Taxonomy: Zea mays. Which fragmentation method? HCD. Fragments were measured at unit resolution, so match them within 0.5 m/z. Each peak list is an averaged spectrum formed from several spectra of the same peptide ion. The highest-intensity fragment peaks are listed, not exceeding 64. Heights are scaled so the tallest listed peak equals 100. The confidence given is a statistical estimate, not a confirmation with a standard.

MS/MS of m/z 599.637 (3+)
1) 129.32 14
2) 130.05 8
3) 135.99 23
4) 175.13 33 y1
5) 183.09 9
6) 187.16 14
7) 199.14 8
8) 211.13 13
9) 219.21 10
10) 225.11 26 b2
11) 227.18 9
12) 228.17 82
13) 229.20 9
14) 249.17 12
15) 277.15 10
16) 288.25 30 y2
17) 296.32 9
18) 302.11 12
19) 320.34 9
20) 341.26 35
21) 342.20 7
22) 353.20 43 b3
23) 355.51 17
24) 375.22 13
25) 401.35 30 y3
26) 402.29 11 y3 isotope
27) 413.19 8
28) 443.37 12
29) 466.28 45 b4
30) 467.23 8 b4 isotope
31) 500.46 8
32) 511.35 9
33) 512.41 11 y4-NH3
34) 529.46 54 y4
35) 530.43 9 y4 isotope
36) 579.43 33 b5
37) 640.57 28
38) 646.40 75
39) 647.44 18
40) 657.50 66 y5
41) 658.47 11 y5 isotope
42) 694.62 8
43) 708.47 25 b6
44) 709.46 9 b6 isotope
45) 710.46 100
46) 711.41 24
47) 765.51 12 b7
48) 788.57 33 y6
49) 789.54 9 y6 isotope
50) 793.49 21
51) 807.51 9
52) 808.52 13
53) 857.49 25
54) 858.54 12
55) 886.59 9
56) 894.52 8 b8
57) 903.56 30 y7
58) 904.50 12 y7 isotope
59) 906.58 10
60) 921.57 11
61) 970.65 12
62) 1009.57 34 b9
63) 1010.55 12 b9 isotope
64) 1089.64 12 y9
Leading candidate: SHQLLEGEDMQQLLR
Confidence: high, 99%
Lower-ranked matches: none close
Modifications: none; Residues whose order the peaks leave open: S1-H2